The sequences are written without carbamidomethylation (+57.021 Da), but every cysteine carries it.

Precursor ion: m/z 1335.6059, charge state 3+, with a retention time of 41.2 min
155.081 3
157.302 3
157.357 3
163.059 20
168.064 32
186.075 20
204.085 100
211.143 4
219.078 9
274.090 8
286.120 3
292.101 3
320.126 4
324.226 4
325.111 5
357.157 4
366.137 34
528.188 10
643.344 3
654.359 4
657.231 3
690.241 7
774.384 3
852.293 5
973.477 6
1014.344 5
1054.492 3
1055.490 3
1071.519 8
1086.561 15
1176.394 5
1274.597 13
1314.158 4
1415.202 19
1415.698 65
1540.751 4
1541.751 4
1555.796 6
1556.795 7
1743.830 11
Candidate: none found

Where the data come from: Enzyme used for proteolysis: trypsin. Fragmentation = HCD.